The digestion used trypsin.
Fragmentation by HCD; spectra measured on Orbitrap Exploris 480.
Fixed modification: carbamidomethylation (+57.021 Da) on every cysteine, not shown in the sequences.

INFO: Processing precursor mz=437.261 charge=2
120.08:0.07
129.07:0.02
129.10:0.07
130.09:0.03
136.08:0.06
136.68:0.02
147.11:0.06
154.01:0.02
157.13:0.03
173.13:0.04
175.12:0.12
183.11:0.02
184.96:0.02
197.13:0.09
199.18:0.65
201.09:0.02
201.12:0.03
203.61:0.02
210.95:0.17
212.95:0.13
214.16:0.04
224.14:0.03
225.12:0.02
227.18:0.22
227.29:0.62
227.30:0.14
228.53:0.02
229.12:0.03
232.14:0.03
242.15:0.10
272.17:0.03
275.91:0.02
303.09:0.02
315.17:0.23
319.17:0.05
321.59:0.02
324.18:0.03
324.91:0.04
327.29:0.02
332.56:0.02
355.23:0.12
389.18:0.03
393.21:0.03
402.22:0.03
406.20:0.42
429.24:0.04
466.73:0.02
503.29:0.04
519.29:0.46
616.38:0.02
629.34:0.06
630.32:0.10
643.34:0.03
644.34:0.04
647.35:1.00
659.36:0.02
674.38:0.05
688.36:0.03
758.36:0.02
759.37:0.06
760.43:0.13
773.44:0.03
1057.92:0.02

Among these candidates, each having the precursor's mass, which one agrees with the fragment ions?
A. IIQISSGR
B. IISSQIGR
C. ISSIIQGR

IIQISSGR, listed as A. Matched b and y ions per candidate: 11 for A, 6 for B and 4 for C.

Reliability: very strong
Annotated peaks: y1 (175.12), y2 (232.14), y3 (319.17), y4 (406.20), y4²⁺ (203.61), y5 (519.29), y6 (647.35), y6²⁺ (324.18), y7 (760.43), b2 (227.18), b3 (355.23), y4-NH3 (389.18), y6-H2O (629.34), y6-NH3 (630.32), y6-H2O²⁺ (315.17), a2 (199.18), int(IS-CO) (173.13), int(IS-H2O) (183.11), int(IS) (201.12), int(IQ-CO) (214.16), int(IQ) (242.15)